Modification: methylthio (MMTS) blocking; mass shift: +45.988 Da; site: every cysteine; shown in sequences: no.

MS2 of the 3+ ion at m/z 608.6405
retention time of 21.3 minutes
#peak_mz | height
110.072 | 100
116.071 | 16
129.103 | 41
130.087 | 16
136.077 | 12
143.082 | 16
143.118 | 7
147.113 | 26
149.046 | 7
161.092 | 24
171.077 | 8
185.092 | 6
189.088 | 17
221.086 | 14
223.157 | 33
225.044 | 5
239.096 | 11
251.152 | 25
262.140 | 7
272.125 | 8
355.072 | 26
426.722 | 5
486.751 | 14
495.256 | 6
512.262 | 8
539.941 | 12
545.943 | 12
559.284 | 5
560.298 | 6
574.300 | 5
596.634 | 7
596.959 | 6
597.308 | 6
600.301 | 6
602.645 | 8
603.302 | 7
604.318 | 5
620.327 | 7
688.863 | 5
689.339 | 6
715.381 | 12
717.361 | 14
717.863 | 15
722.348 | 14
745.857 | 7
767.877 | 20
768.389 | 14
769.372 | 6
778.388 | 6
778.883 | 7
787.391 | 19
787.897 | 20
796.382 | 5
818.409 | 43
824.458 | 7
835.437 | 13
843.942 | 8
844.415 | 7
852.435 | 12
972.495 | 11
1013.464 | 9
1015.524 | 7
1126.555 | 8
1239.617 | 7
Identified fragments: 147.113 -> y(1) +K; 559.284 -> y(5); 722.348 -> y(6) +Y; 835.437 -> y(7) +L; 972.495 -> y(8) +H; 486.751 -> y(8)²⁺; 787.391 -> y(13)²⁺; 843.942 -> y(14)²⁺ +I; 251.152 -> b(2) +HI; 715.381 -> b(6); 852.435 -> b(7) +H; 426.722 -> b(7)²⁺; 495.256 -> b(8)²⁺ +H; 129.103 -> y(1)-H2O; 130.087 -> y(1)-NH3; 818.409 -> y(7)-NH3; 603.302 -> y(10)-NH3²⁺; 778.388 -> y(13)-H2O²⁺; 778.883 -> y(13)-NH3²⁺; 223.157 -> a(2); 602.645 -> p-H2O³⁺; 161.092 -> int(TS-CO); 171.077 -> int(TS-H2O); 189.088 -> int(TS); 110.072 -> immonium H; 136.077 -> immonium Y; 787.897 -> y(13)²⁺ isotope
Shortlist: {"HITSYLHHLYTSSHK": "90%"}
Modified residues: none
Formula: C83H122N24O23
Bonds covered: 8 of 14
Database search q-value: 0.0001
Protein: Protein MAM3 (MAM3, Q12296)
Location: 409-423
Protein's organism: Saccharomyces cerevisiae
Residues the ladder does not order: T3-L6, T11-H14

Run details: The sample analysed here came from Saccharomyces cerevisiae. The sample: material: mitochondria; method: Orbitrap Exploris 480, DDA positive mode. The proteins underwent trypsin digestion.